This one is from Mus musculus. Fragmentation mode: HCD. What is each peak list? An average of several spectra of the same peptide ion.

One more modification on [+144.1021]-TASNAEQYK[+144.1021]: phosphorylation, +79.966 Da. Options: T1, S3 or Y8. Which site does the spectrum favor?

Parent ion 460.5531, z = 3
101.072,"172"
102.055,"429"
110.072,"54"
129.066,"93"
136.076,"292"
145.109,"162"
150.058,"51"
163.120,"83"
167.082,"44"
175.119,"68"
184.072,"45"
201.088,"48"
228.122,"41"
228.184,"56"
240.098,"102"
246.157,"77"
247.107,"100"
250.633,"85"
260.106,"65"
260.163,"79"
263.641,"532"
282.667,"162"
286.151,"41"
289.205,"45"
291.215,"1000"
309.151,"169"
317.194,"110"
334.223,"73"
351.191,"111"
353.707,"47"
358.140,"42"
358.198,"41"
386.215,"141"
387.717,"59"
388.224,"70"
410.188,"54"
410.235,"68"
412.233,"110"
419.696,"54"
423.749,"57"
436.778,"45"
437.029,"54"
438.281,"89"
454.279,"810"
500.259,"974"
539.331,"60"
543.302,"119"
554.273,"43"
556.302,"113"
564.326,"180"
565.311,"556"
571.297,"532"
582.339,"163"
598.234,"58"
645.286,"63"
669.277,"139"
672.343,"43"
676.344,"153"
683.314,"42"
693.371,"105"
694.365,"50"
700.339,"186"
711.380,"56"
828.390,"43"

The modification must be on S3, not on T1, to fit b1+ at 246.157 and b2+ at 317.194. On the basis of y2+ at 454.279, y3+ at 582.339 and b5+ at 669.277, the site that fits is S3, not Y8. The location is S3: [+144.1021]-TAS[+79.9663]NAEQYK[+144.1021].

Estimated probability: 0.98
Interpreted peaks: 291.215 y1+ +K[+144.1021]; 454.279 y2+ +Y; 582.339 y3+ +Q; 711.380 y4+ +E; 246.157 b1+ +[+144.1021]-T; 317.194 b2+ +A; 598.234 b4+ +S[+79.9663]N; 669.277 b5+ +A; 564.326 y3-H2O+; 565.311 y3-NH3+; 693.371 y4-H2O+; 386.215 b3-H3PO4+; 500.259 b4-H3PO4+; 571.297 b5-H3PO4+; 700.339 b6-H3PO4+; 828.390 b7-H3PO4+; 201.088 internal AE; 101.072 Q immonium; 102.055 E immonium; 136.076 Y immonium; 145.109 tag ion; 694.365 y4-H2O+ M+1